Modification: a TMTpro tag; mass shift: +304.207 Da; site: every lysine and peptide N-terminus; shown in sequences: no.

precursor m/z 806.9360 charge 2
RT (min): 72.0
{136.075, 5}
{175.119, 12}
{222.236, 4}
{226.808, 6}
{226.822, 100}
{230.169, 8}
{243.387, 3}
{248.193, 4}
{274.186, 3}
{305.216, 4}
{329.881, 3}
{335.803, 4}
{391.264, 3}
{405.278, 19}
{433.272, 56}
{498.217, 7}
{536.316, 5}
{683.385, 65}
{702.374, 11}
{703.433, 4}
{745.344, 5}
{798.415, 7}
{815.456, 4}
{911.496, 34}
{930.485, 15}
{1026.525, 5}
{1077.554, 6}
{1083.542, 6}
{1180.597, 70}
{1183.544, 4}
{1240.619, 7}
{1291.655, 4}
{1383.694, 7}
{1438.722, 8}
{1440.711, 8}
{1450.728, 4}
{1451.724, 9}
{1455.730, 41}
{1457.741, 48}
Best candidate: QPGDIDFYVVR (99%)
Error: -0.4 ppm
Cleavages seen: 10 of 10
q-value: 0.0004
Precursor neutral mass: 1611.857 Da
Order taken from the database: none
Ions assigned: 175.119: y1; 274.186: y2; 536.316: y4; 683.385: y5; 798.415: y6; 911.496: y7; 1026.525: y8; 1083.542: y9; 1180.597: y10; 433.272: b1; 702.374: b4; 815.456: b5; 930.485: b6; 1077.554: b7; 1240.619: b8; 405.278: a1; 498.217: internal-PGDID; 136.075: immonium Y; 305.216: intact tag

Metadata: Proteins were proteolysed with trypsin. Instrument for these spectra: Orbitrap Fusion Lumos.